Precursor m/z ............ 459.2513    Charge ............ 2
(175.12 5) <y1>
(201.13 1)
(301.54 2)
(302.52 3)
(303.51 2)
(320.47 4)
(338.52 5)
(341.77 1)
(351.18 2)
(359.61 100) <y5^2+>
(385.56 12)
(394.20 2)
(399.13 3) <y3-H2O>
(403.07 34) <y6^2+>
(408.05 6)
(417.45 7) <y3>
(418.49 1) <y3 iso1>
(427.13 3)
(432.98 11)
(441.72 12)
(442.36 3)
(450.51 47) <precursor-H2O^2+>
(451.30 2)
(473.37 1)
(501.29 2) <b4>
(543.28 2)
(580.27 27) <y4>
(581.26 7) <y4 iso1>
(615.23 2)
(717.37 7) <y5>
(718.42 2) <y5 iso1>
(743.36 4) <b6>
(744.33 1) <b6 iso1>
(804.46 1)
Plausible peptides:
- LSHYNKR - 0.99
PTMs: none; Formula: C40H64N14O11; Monoisotopic mass: 916.4879 Da; Explained intensity: 76%; Precursor neutral mass: 916.488 Da

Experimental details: The sample was taken from Bemisia tabaci. The sample was digested using trypsin. The data come from LTQ Orbitrap Velos. Fragments were measured at unit resolution, so match them within 0.5 m/z.